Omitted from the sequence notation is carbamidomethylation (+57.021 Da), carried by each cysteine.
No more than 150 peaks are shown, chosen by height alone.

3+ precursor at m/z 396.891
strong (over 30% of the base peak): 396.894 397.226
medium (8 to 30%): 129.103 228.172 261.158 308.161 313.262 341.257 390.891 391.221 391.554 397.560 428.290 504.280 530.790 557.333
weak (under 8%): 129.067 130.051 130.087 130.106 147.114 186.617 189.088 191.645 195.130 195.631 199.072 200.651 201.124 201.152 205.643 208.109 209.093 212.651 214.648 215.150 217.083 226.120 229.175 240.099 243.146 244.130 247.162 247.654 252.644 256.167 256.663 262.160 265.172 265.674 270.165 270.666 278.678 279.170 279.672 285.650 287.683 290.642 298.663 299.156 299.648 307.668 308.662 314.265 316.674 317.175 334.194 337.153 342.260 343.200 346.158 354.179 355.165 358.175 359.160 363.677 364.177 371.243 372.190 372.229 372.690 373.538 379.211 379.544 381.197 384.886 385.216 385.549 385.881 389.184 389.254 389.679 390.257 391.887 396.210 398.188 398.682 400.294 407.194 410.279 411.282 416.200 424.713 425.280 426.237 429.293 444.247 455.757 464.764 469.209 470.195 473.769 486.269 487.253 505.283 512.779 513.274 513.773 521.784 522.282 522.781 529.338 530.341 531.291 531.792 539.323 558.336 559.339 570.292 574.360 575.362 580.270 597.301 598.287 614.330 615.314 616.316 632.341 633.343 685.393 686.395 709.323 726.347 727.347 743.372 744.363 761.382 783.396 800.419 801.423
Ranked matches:
  GK[Trimethyl]ISEQDKNK | 90%
Molecular formula: C50H89N15O18; Calculated monoisotopic mass: 1187.6510 Da; Explained intensity: 83%; Observed mass: 1187.651 Da; Residues whose order the peaks leave open: G1-K2
Peaks accounted for: 129.103 (y1-H2O); 130.087 (y1-NH3); 130.106 (y1-H2O 13C); 147.114 (y1); 186.617 (y3-NH3++); 189.088 (internal-SE-CO); 195.130 (y3++); 195.631 (y3++ 13C); 199.072 (internal-SE-H2O); 201.124 (internal-IS); 205.643 (b4-H2O++); 214.648 (b4++); 215.150 (b4++ 13C); 217.083 (internal-SE); 228.172 (b2); 229.175 (b2 13C); 243.146 (y2-H2O); 244.130 (y2-NH3); 252.644 (y4++); 261.158 (y2); 262.160 (y2 13C); 270.165 (b5-H2O++); 270.666 (b5-H2O++ 13C); 279.170 (b5++); 279.672 (b5++ 13C); 307.668 (y5-H2O++); 308.161 (y5-NH3++); 308.662 (y5-NH3++ 13C); 313.262 (a3); 314.265 (a3 13C); 316.674 (y5++); 317.175 (y5++ 13C); 334.194 (b6-H2O++); 341.257 (b3); 342.260 (b3 13C); 343.200 (b6++); 358.175 (internal-DKN); 371.243 (y3-H2O); 372.190 (y6-H2O++); 372.229 (y3-NH3); 372.690 (y6-H2O++ 13C); 381.197 (y6++); 389.254 (y3); 390.257 (y3 13C); 390.891 (precursor-H2O+++); 391.221 (precursor-NH3+++); 391.554 (precursor-NH3+++ 13C); 391.887 (precursor-NH3+++ 13C2); 396.894 (precursor+++); 397.226 (precursor+++ 13C); 397.560 (precursor+++ 13C2); 400.294 (a4); 410.279 (b4-H2O); 411.282 (b4-H2O 13C); 416.200 (y7-NH3++); 424.713 (y7++); 428.290 (b4); 429.293 (b4 13C); 455.757 (b8-H2O++); 464.764 (b8++); 486.269 (y4-H2O); 487.253 (y4-NH3); 504.280 (y4); 505.283 (y4 13C); 512.779 (b9-H2O++); 513.274 (b9-NH3++); 513.773 (b9-NH3++ 13C); 521.784 (b9++); 522.282 (b9++ 13C); 522.781 (b9++ 13C2); 529.338 (a5); 530.341 (a5 13C); 539.323 (b5-H2O); 557.333 (b5); 558.336 (b5 13C); 559.339 (b5 13C2); 614.330 (y5-H2O); 615.314 (y5-NH3); 616.316 (y5-NH3 13C); 632.341 (y5); 633.343 (y5 13C); 685.393 (b6); 686.395 (b6 13C); 743.372 (y6-H2O); 744.363 (y6-NH3); 761.382 (y6); 783.396 (b7-NH3); 800.419 (b7); 801.423 (b7 13C)

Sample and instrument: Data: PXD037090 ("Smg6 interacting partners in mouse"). Taxonomy: Mus musculus. Protease: trypsin. Instrument: LTQ Orbitrap Elite, HCD.